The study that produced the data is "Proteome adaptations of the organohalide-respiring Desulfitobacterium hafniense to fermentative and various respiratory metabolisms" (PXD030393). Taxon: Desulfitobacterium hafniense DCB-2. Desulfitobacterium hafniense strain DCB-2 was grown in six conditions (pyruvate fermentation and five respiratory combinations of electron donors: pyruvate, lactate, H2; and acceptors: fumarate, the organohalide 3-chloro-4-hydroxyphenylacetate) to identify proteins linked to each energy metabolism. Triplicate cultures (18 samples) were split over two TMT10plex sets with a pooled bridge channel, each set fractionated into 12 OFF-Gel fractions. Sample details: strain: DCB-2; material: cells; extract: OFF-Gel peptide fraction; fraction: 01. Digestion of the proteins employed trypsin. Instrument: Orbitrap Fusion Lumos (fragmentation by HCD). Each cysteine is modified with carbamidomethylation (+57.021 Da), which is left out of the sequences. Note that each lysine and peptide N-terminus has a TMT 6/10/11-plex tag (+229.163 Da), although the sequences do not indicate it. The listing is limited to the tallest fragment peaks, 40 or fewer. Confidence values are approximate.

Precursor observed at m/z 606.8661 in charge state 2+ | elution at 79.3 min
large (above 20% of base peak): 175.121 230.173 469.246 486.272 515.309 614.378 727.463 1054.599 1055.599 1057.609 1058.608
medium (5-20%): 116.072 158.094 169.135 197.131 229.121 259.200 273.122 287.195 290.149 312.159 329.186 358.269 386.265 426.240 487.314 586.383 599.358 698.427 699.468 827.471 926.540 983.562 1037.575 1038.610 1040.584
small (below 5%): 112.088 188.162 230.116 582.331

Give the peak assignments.
| m/z | ion |
|---|---|
| 112.088 | imm. R-NH3 |
| 158.094 | y1-NH3+ |
| 169.135 | int. PV-CO |
| 175.121 | y1+ |
| 197.131 | int. PV |
| 229.121 | int. VE |
| 230.173 | tag ion |
| 259.200 | a1+ |
| 273.122 | y2-NH3+ |
| 287.195 | b1+ |
| 290.149 | y2+ |
| 312.159 | int. PVD |
| 358.269 | a2+ |
| 386.265 | b2+ |
| 469.246 | y4-NH3+ |
| 486.272 | y4+ |
| 487.314 | a3+ |
| 515.309 | b3+ |
| 582.331 | y5-NH3+ |
| 586.383 | a4+ |
| 599.358 | y5+ |
| 614.378 | b4+ |
| 698.427 | y6+ |
| 699.468 | a5+ |
| 727.463 | b5+ |
| 827.471 | y7+ |
| 926.540 | y8+ |
| 1038.610 | b8+ |

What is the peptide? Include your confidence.
GVEVLPVDR
Match confidence: confident

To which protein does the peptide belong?
Redox-sensing transcriptional repressor Rex (rex, B8FVF9), residues 128 to 136.